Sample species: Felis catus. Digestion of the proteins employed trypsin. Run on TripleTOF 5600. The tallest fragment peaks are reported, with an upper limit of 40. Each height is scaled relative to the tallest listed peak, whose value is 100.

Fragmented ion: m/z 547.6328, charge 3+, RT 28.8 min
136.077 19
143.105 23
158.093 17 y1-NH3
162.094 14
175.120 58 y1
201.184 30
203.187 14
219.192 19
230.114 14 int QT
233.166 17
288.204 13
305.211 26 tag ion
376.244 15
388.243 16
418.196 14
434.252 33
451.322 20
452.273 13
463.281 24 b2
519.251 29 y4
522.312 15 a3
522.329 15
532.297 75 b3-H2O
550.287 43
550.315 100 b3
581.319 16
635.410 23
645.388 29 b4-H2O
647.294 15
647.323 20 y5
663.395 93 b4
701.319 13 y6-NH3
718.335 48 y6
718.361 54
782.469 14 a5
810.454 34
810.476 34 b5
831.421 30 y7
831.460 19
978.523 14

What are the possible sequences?
[iTRAQ8plex]-TGSIFLAQTQDR 0.99

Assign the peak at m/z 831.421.
m/z 831.421, ion y7, the last 7 residues (LAQTQDR), charge 1+.

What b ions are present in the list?
b2, b3, b4 and b5.

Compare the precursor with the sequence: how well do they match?
The theoretical m/z is 547.6352, which gives an error of -4.3 ppm.

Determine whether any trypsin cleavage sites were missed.
There are none.